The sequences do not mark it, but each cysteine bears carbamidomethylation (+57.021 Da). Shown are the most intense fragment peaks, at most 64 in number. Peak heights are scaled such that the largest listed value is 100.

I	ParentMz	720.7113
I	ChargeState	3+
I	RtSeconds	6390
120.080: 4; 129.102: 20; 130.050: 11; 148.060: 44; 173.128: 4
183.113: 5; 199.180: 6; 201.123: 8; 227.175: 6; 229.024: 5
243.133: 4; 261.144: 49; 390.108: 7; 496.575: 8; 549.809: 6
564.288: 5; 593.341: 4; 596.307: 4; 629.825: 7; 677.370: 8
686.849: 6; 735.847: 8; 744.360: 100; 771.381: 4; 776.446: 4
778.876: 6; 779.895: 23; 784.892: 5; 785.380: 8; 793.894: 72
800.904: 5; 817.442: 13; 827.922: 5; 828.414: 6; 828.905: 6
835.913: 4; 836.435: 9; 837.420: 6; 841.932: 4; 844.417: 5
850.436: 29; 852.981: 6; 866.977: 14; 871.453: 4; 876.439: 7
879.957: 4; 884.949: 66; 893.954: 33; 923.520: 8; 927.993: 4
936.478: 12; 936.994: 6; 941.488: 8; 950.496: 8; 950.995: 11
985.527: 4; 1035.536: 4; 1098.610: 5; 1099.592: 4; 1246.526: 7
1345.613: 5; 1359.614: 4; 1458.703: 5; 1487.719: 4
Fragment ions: 148.060 y1, 261.144 y2, 985.527 b8, 1098.610 b9, 549.809 b9^2+, 629.825 b10^2+, 686.849 b11^2+, 1487.719 b12, 744.360 b12^2+, 793.894 b13^2+, 850.436 b14^2+, 893.954 b15^2+, 950.496 b16^2+, 130.050 y1-18, 243.133 y2-18, 835.913 y14-18^2+, 735.847 b12-17^2+, 784.892 b13-18^2+, 785.380 b13-17^2+, 841.932 b14-17^2+, 884.949 b15-18^2+, 941.488 b16-18^2+, 173.128 int LS-28, 183.113 int LS-18, 199.180 int LL-28, 201.123 int LS, 227.175 int LL, 390.108 int CND, 950.995 b16^2+ isotope
Peptide candidates:
1) KIETELRDICNDVLSLLE (99%)
Calculated monoisotopic mass: 2159.1144 Da
Precursor mass error: -1.1 ppm
Matched intensity: 69%
Backbone bonds with an ion: 10 of 17
Source protein: 14-3-3 protein zeta/delta (YWHAZ, P63104)
Residues: 85-102
Protein's organism: Homo sapiens
Measured neutral mass: 2159.112 Da
Likely interfering peptide: KLHVDPENFRLLGNVLVCVLARNFG (4+, m/z 720.90): 564.288 y5, 593.341 b5, 677.370 y6, 1035.536 y9

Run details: Taxon: Homo sapiens. Sample conditions: material: frontal cortex; clinical group: Alzheimer's disease. Proteins were proteolysed with Lys-N. Data were collected with HCD fragmentation on Orbitrap Eclipse.